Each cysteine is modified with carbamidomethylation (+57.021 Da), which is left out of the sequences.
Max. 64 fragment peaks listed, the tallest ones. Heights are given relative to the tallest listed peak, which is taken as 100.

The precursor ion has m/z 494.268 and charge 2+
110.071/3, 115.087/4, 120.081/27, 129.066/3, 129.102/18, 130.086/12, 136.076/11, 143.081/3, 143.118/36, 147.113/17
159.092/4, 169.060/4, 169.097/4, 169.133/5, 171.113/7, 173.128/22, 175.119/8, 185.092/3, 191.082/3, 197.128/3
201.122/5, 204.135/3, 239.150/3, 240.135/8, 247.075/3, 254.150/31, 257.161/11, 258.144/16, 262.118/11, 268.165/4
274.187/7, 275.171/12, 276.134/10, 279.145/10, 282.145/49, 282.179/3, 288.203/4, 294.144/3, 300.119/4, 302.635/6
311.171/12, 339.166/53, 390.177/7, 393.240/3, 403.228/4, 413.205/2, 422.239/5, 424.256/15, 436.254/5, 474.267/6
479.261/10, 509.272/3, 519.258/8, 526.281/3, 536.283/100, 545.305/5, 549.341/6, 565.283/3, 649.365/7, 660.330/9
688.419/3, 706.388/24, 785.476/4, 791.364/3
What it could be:
#1 (-17.03)-QGIGIGGFQK | 0.99
Calculated monoisotopic mass: 986.5185 Da
Order not fixed by the main ion series: Q1-G2
Peak annotations:
110.071/3 <unknown>, 115.087/4 <unknown>, 120.081/27 <F immonium>, 129.066/3 <unknown>, 129.102/18 <y1-18>, 130.086/12 <y1-17>, 136.076/11 <unknown>, 143.081/3 <unknown>, 143.118/36 <int. GI-28>, 147.113/17 <y1>
159.092/4 <unknown>, 169.060/4 <b2>, 169.097/4 <unknown>, 169.133/5 <unknown>, 171.113/7 <int. GI>, 173.128/22 <unknown>, 175.119/8 <unknown>, 185.092/3 <unknown>, 191.082/3 <unknown>, 197.128/3 <unknown>
201.122/5 <unknown>, 204.135/3 <unknown>, 239.150/3 <unknown>, 240.135/8 <unknown>, 247.075/3 <unknown>, 254.150/31 <a3>, 257.161/11 <y2-18>, 258.144/16 <y2-17>, 262.118/11 <int. GGF>, 268.165/4 <unknown>
274.187/7 <unknown>, 275.171/12 <y2>, 276.134/10 <int. FQ>, 279.145/10 <unknown>, 282.145/49 <b3>, 282.179/3 <unknown>, 288.203/4 <unknown>, 294.144/3 <unknown>, 300.119/4 <unknown>, 302.635/6 <unknown>
311.171/12 <a4>, 339.166/53 <b4>, 390.177/7 <int. GGFQ>, 393.240/3 <unknown>, 403.228/4 <unknown>, 413.205/2 <unknown>, 422.239/5 <y3>, 424.256/15 <unknown>, 436.254/5 <unknown>, 474.267/6 <unknown>
479.261/10 <y4>, 509.272/3 <b6>, 519.258/8 <y5-17>, 526.281/3 <unknown>, 536.283/100 <y5>, 545.305/5 <unknown>, 549.341/6 <unknown>, 565.283/3 <unknown>, 649.365/7 <y6>, 660.330/9 <unknown>
688.419/3 <unknown>, 706.388/24 <y7>, 785.476/4 <unknown>, 791.364/3 <unknown>

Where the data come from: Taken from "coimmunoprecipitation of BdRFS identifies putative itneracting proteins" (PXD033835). Sample origin: Brachypodium distachyon. Co-IP eluates run briefly on 12.5% SDS-PAGE, excised as single band, reduced, alkylated, in-gel trypsin digested; nanoLC on C18 PepMap 25 cm, 30 min gradient; Q Exactive HF-X top-15 DDA with HCD. Sample details: material: leaf; health: healthy; extract: co-immunoprecipitation eluate, in-gel trypsin digest. Proteolytic enzyme: trypsin. Tandem mass spectra were obtained by HCD.